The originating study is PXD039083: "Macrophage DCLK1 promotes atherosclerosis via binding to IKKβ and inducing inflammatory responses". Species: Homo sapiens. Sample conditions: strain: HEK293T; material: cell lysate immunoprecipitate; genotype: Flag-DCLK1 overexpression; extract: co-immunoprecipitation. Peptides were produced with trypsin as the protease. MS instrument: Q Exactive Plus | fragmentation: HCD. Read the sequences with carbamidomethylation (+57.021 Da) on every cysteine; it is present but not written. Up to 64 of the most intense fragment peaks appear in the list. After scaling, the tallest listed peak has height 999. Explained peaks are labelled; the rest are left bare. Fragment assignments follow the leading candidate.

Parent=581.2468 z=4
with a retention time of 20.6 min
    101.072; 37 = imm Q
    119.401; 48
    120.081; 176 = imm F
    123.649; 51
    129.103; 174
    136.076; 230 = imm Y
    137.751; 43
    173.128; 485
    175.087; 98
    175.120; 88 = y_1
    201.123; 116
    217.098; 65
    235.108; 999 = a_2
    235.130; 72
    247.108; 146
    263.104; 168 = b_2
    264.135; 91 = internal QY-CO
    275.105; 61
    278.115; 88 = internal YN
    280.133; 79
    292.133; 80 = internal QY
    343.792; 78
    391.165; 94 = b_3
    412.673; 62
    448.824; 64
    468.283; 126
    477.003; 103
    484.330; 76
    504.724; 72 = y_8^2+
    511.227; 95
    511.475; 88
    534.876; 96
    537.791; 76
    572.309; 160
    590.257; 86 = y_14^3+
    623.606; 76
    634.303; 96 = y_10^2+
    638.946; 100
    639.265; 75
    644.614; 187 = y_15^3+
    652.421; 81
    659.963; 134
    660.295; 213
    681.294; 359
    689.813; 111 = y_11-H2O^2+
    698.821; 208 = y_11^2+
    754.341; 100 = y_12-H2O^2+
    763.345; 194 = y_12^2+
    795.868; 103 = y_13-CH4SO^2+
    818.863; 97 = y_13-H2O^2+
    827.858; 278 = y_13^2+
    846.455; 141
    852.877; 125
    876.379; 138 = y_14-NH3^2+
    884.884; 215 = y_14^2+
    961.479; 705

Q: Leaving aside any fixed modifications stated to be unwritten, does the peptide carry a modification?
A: Yes. To report: oxidation on M16.

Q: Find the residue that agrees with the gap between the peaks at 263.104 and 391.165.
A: A residue mass of 128.059, that of glutamine (Q), matches the observed gap of 128.061.

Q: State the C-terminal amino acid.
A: That is arginine (R).

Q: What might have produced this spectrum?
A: DFQYNEEEMKADKEEM(+15.99)NR, 0.85; DFQYNEEEM(+15.99)KADKEEMNR, 0.10
Localization is not certain.

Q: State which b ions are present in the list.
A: b2 and b3.

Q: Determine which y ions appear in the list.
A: y1, y8, y10, y11, y12, y13, y14 and y15.

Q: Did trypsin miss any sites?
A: 2: after K10 and K13.